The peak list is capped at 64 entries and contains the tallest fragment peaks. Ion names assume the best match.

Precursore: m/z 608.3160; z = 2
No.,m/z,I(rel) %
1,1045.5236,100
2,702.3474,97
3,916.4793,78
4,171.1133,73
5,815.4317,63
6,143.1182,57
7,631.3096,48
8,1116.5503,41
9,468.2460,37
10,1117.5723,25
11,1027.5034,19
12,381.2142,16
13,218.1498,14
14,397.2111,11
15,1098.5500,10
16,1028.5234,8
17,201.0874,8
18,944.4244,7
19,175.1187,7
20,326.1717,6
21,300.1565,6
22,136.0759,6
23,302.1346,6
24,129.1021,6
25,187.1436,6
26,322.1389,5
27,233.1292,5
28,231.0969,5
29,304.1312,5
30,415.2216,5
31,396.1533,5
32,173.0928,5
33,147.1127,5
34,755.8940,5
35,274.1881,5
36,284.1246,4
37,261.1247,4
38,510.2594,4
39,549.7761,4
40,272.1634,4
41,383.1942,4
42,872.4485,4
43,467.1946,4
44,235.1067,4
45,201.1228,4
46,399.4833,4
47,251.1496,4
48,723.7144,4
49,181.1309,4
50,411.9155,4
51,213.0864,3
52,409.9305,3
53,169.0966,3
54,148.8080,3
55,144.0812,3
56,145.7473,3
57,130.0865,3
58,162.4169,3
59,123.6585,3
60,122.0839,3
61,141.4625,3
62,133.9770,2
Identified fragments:
ion	m/z
y1-H2O+	129.10
y1-NH3+	130.09
imm. Y	136.08
a2+	143.12
y1+	147.11
b2+	171.11
int AE-CO	173.09
int AE	201.09
y2-NH3+	201.12
int ET-H2O	213.09
y2+	218.15
int ET	231.10
int AY	235.11
a3+	272.16
int AET-H2O	284.12
b3+	300.16
int AET	302.13
int AYS-H2O	304.13
int AYS	322.14
y3+	381.21
b4-H2O+	383.19
int AETL	415.22
y4+	468.25
y10-H2O++	549.78
y5+	631.31
y6+	702.35
y7+	815.43
y8+	916.48
y9-H2O+	1027.50
y9+	1045.52
y10-H2O+	1098.55
y10+	1116.55
Candidates, best first:
1. VAETLAYSYAK - secure, 99%
Chemical formula: C56H86N12O18
Monoisotopic mass: 1214.6183 Da
Precursor error: -0.7 ppm
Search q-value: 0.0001
Precursor neutral mass: 1214.617 Da

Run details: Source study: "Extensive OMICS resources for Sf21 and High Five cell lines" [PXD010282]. Species in the dataset: Spodoptera frugiperda and Trichoplusia ni. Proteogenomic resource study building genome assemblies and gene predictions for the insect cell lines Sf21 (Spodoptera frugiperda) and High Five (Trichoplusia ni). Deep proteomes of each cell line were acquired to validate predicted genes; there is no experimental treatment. Recorded for this sample: strain: High Five; material: cells; extract: tryptic peptides, high pH reversed-phase prefractionated; method: MaxQuant Andromeda peak list, HCD FTMS. Digestion of the proteins employed trypsin. The peak lists were processed by MaxQuant, which moves fragments of known charge to their 1+ m/z.